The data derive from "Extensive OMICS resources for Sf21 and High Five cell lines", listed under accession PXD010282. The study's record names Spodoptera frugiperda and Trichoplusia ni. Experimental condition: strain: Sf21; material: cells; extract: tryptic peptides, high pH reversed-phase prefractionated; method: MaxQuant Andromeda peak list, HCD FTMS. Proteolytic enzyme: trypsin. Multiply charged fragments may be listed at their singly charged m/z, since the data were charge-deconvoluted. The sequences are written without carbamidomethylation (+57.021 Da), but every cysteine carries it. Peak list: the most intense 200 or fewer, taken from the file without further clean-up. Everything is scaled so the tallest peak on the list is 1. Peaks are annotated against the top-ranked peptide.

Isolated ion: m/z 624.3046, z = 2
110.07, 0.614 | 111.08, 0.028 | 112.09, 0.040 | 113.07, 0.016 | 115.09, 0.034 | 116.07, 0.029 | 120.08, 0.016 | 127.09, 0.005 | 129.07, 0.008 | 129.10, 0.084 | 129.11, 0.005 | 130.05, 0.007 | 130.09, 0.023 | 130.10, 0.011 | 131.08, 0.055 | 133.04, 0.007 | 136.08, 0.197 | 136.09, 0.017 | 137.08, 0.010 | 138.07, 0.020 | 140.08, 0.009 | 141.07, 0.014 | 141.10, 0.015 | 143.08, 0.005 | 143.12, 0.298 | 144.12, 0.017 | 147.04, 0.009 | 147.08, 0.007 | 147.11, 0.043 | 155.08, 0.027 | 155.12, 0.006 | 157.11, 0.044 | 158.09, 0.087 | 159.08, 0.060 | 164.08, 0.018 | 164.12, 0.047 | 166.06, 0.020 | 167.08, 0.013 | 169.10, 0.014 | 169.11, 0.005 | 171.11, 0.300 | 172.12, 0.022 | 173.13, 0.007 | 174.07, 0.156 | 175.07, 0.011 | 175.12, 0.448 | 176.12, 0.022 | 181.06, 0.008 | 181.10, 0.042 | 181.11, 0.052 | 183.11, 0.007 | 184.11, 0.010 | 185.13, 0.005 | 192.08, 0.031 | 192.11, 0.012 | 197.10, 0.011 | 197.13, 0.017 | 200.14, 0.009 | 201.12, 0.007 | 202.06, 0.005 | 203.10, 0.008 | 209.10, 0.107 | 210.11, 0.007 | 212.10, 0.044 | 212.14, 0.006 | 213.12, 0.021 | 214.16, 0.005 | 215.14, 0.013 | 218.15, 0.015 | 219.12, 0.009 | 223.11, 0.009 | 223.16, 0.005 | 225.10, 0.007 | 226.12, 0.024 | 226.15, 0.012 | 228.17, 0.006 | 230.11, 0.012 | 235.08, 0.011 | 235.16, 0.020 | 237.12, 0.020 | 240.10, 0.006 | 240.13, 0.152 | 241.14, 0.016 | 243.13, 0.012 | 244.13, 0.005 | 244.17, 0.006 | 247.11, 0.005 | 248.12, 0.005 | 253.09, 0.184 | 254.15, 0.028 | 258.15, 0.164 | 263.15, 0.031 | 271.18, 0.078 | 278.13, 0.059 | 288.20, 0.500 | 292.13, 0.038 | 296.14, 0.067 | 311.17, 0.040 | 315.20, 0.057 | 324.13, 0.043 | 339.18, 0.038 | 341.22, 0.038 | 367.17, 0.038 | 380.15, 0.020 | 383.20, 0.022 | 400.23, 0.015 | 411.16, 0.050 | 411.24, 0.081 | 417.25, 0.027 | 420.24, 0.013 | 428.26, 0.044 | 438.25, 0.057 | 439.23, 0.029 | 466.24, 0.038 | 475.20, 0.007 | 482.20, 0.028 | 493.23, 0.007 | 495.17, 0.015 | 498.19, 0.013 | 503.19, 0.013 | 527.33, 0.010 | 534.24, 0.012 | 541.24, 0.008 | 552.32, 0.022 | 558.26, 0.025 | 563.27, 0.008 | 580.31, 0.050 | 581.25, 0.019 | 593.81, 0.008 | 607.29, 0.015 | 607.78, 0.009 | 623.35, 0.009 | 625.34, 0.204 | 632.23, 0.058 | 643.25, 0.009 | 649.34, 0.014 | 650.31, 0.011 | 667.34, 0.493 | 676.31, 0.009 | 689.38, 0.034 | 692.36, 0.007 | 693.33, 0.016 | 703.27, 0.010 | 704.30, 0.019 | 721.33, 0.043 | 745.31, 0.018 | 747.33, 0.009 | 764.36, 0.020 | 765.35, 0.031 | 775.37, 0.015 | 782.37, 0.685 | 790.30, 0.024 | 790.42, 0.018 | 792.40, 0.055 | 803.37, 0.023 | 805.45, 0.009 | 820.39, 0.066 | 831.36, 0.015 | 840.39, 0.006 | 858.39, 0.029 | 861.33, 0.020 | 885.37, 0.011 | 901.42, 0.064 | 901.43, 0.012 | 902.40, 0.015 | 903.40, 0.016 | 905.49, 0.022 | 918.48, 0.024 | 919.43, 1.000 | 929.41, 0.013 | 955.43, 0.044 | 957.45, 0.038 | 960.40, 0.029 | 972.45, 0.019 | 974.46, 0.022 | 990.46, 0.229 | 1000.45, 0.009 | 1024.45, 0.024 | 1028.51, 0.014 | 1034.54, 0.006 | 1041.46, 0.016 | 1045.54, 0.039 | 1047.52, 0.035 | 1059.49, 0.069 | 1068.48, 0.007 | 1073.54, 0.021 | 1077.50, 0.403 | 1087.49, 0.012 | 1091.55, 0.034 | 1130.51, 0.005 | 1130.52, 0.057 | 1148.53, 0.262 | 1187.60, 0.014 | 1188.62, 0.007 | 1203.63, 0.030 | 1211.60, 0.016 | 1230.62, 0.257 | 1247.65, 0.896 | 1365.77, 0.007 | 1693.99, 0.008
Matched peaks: 919.43 is y7 | 782.37 is y6 | 110.07 is imm(H) | 288.20 is y2 | 667.34 is y5 | 175.12 is y1 | 1077.50 is y9 | 171.11 is b2 | 143.12 is a2 | 1148.53 is y10 | 990.46 is y8 | 136.08 is imm(Y) | 253.09 is internal-HD | 258.15 is b3 | 240.13 is b3-H2O | 209.10 is internal-AH | 158.09 is y1-NH3 | 271.18 is y2-NH3 | 1059.49 is y9-H2O | 296.14 is internal-SAH | 901.42 is y7-H2O | 159.08 is internal-AS | 278.13 is internal-SAH-H2O | 438.25 is a5 | 1130.52 is y10-H2O | 131.08 is internal-AS-CO | 181.11 is internal-AH-CO | 580.31 is y4 | 411.16 is internal-SAHD | 157.11 is y1-H2O | 212.10 is internal-ASA-H2O | 324.13 is internal-AHD | 311.17 is b4-H2O | 112.09 is imm(R-NH3) | 367.17 is internal-ASAH | 466.24 is b5 | 765.35 is y6-NH3 | 960.40 is b9 | 111.08 is imm(H) isotope | 417.25 is y3 | 803.37 is a8 | 176.12 is y1 isotope | 172.12 is b2 isotope | 380.15 is internal-SYE | 764.36 is y6-H2O | 972.45 is y8-H2O | 144.12 is a2 isotope | 241.14 is b3-H2O isotope | 495.17 is internal-DSYE | 902.40 is y7-NH3 | 831.36 is b8 | 141.07 is internal-AS-H2O | 649.34 is y5-H2O | 215.14 is internal-EL-CO | 503.19 is internal-HDSY | 230.11 is internal-ASA | 243.13 is internal-EL | 650.31 is y5-NH3 | 137.08 is imm(Y) isotope | 210.11 is internal-AH isotope | 225.10 is internal-HD-CO | 129.11 is imm(R)
Peptide: VASAHDSYELR
Conf.: secure
Also possible: none in contention
Modifications: none | Elemental formula: C53H82N16O19 | Precursor error: +0.3 ppm | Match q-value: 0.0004 | Neutral mass: 1246.595 Da | Peptide ends: one end was not made by the enzyme | Residues whose order the peaks leave open: none